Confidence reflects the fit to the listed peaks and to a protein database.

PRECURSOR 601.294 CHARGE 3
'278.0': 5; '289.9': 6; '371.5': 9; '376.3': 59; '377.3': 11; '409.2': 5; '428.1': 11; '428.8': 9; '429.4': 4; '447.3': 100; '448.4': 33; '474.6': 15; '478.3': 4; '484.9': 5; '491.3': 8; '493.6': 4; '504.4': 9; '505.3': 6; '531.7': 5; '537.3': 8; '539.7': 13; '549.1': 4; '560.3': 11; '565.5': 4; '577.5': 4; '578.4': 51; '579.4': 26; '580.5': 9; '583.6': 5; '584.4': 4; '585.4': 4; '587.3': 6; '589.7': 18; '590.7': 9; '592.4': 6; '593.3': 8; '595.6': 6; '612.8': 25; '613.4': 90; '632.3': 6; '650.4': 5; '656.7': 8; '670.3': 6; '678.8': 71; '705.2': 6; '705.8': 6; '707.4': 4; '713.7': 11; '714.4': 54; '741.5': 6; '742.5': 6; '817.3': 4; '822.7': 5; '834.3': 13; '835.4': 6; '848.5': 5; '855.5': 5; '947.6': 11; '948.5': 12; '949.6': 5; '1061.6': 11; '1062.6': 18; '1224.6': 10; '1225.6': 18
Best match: NC(+57.02)ETDTLINYMAK(+229.16)
Certainty: 0.99
Modifications: carbamidomethylation on C2 and a TMT 6/10/11-plex tag on K13; Molecular formula: C73[13C]4H125N18[15N]O26S2; Monoisotopic mass: 1800.8589 Da; Matched intensity: 53%; Bonds covered: 6 of 12; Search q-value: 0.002; Protein's organism: Homo sapiens; Residues the ladder does not order: N1-L7
What each peak is: {"447.3": "y_2", "678.8": "b_11^2+", "376.3": "y_1", "578.4": "y_3", "448.4": "y_2 iso1", "579.4": "y_3 iso1", "612.8": "b_10^2+", "474.6": "b_8^2+", "834.3": "b_7", "560.3": "y_3-H2O", "1061.6": "b_9", "713.7": "b_12^2+", "377.3": "y_1 iso1", "947.6": "b_8", "1224.6": "b_10", "371.5": "y_4^2+", "835.4": "b_7 iso1", "741.5": "y_4", "484.9": "y_6^2+", "855.5": "y_5", "429.4": "y_2-H2O", "817.3": "b_7-NH3"}

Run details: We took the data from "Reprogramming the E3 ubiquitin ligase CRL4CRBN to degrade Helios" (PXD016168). The biological material was derived from Homo sapiens. Conditions of this sample: run type: fraction series; strain: Jurkat; material: cells; health: T-cell acute lymphoblastic leukemia cell line; time: 4 hours; tmt channels: vehicle (DMSO) x3, ALV1 1 µM, ALV2 1 µM; fraction: 21. Proteins were subjected to digestion with trypsin. How were the spectra acquired? On Orbitrap Fusion Lumos, using CID. Fragment m/z values are accurate only to about 0.5.